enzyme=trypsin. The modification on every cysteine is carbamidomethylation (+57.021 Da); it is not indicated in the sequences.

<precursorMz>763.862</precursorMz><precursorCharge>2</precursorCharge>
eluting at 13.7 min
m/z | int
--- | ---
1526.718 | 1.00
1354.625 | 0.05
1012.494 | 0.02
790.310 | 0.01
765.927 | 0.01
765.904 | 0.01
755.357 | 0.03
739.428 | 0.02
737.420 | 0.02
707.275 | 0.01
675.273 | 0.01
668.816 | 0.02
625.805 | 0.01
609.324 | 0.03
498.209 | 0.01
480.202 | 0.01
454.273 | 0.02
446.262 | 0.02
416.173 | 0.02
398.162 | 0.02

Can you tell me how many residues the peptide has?
A total of 13 residues.

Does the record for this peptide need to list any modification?
No, nothing to report.

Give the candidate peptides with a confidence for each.
TAENVCDKYGITR
Confidence: 99%

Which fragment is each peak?
- prec, 1526.718
- y11, 1354.625
- y5, 609.324
- prec-17^2, 755.357
- b4, 416.173
- y4, 446.262
- y6, 737.420
- y8, 1012.494
- y11-18^2, 668.816
- b4-18, 398.162
- b5-17, 498.209
- b7, 790.310
- b6, 675.273

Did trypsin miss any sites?
Missed sites: 1, after K8.

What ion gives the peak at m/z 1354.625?
At m/z 1354.625 the ion is y11, which denotes the last 11 residues (ENVCDKYGITR), charge 1+.

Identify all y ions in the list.
y4, y5, y6, y8 and y11.

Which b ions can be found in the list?
b4, b6 and b7.